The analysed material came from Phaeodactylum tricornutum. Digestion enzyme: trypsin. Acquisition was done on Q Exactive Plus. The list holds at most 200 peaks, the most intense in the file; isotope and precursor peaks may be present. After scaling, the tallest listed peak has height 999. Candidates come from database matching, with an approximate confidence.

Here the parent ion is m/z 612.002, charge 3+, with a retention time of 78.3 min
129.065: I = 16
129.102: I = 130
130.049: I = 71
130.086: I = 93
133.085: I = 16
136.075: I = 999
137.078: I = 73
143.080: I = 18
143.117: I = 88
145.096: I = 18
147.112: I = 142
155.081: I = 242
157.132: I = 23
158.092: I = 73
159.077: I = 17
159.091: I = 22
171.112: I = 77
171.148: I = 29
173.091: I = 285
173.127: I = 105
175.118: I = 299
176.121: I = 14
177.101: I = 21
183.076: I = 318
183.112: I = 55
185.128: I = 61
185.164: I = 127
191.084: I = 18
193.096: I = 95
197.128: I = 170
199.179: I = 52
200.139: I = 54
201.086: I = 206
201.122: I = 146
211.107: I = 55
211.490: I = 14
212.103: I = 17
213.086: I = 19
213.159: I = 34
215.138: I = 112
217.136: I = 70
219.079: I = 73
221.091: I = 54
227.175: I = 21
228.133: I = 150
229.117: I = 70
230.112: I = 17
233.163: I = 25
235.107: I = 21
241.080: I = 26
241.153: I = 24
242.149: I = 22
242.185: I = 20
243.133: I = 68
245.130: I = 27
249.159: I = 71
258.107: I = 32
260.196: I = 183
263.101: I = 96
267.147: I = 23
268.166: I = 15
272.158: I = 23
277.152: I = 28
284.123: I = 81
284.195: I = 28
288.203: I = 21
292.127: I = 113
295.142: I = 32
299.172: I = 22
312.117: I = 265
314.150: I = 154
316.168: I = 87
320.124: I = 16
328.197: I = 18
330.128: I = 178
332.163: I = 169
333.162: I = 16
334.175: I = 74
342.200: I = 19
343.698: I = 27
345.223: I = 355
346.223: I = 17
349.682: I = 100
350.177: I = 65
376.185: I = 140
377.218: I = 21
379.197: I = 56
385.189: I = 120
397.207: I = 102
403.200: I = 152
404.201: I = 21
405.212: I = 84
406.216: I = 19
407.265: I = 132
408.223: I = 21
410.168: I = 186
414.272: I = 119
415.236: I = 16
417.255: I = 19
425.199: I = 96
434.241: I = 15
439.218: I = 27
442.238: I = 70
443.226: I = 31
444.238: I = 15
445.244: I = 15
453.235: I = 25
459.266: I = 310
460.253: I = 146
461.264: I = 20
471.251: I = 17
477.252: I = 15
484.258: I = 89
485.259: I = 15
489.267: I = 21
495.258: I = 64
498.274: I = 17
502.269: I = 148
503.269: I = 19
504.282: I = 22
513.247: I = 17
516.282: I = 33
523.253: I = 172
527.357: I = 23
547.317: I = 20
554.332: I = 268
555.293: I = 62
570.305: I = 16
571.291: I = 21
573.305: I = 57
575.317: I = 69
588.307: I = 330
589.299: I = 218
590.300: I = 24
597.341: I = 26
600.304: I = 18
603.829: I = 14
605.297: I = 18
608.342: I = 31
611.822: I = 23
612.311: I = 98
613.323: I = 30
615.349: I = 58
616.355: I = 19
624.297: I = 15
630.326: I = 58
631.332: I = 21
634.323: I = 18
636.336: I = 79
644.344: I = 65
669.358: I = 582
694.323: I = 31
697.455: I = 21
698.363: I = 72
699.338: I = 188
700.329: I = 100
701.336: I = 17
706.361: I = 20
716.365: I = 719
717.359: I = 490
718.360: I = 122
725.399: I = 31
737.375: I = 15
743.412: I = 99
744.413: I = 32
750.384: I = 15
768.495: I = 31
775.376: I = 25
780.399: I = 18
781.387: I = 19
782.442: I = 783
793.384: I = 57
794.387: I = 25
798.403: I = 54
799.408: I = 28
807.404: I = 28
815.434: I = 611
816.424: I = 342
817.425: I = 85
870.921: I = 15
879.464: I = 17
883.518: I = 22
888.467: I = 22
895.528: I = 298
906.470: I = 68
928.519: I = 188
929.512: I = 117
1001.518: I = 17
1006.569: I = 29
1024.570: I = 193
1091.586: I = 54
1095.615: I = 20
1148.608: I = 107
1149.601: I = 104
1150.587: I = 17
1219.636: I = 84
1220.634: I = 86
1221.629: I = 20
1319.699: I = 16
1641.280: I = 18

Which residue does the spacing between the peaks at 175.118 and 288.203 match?
Observed difference: 113.085. Matching residue: leucine or isoleucine (L/I). Residue mass: 113.084.

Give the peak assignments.
- y1 +R, 175.118
- y2 +I, 288.203
- y3 +G, 345.223
- y4 +N, 459.266
- y5 +E, 588.307
- y6 +Q, 716.365
- y7 +V, 815.434
- y7++, 408.223
- y8 +L, 928.519
- y9 +Y, 1091.586
- y10 +G, 1148.608
- y11 +A, 1219.636
- b2 +IS, 201.122
- b3 +M, 332.163
- b5 +LA, 516.282
- b6 +V, 615.349
- b8 +AG, 743.412
- b9 +Y, 906.470
- y1-NH3, 158.092
- y3-NH3, 328.197
- y4-NH3, 442.238
- y6-H2O, 698.363
- y6-NH3, 699.338
- y6-H2O++, 349.682
- y6-NH3++, 350.177
- y7-NH3, 798.403
- b2-H2O, 183.112
- b3-H2O, 314.150
- b5-H2O, 498.274
- b6-H2O, 597.341
- b8-H2O, 725.399
- b9-H2O, 888.467
- a2, 173.127
- int VAG, 228.133
- int AVA, 242.149
- int LAV, 284.195
- int AGY, 292.127
- int AVAG, 299.172
- int MLA, 316.168
- int GYL, 334.175
- int SMLA, 403.200
- int AGYL, 405.212
- int MLAV, 415.236
- int YLVQ, 504.282
- imm Y, 136.075
- imm Y 13C, 137.078
- y1 13C, 176.121
- y3 13C, 346.223
- int SMLA 13C, 404.201
- int AGYL 13C, 406.216
- b6 13C, 616.355
- b8 13C, 744.413
- y7-NH3 13C, 799.408
- y10 13C, 1149.601
- y11 13C, 1220.634
- y11 13C2, 1221.629

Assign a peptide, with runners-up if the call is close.
ISMLAVAGYLVQENGIR
How sure: very strong
Probable second peptide in the scan: EAEIIDFFLK/2 at m/z 612.83, with y1 147.112, b2 201.086, y2 260.196, b3 330.128, y3 407.265, y4 554.332, y5 669.358, y6 782.442, y7 895.528, y8 1024.570